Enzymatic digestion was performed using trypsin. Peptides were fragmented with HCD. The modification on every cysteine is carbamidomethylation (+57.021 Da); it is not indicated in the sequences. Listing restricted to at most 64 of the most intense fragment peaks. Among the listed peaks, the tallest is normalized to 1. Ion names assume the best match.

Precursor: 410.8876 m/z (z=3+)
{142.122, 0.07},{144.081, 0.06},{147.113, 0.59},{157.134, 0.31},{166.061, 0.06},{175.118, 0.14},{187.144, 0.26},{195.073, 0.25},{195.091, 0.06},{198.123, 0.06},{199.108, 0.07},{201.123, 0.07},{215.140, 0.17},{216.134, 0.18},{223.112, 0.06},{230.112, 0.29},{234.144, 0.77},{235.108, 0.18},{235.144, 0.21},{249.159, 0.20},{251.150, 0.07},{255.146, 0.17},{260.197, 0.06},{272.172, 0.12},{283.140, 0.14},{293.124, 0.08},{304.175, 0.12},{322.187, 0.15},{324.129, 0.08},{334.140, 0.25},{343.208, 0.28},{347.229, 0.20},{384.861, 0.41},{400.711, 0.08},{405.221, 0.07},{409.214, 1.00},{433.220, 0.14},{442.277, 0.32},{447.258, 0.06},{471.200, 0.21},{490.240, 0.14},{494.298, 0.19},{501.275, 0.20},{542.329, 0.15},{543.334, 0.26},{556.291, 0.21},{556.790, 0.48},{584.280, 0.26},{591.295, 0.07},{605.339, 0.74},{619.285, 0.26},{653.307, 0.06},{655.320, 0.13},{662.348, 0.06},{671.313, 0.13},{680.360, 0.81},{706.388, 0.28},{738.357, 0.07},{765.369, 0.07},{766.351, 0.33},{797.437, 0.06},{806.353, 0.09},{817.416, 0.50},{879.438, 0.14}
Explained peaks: 147.11 [y1], 234.14 [y2], 347.23 [y3], 494.30 [y4], 680.36 [y6], 817.42 [y7], 409.21 [y7^2], 501.28 [y9^2], 230.11 [b2], 216.13 [y2-H2O], 662.35 [y6-H2O], 556.79 [y10-NH3^2], 283.14 [b3-H2O], 201.12 [internal-LS], 251.15 [internal-IH], 322.19 [internal-AIH], 324.13 [internal-HGE], 334.14 [internal-GEF], 471.20 [internal-HGEF]
Candidate peptides: {"TQAIHGEFLSK": "99%"}
PTMs: none
Chemical formula: C55H87N15O17
Bonds covered: 7 of 10
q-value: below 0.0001
Protein: Cys/Met metabolism lyase (B9G79_11835, A0A1Z3N9S7)
Organism: Bdellovibrio bacteriovorus
Measured neutral mass: 1229.641 Da
Order taken from the database: T1-Q2, A3-I4, G6-E7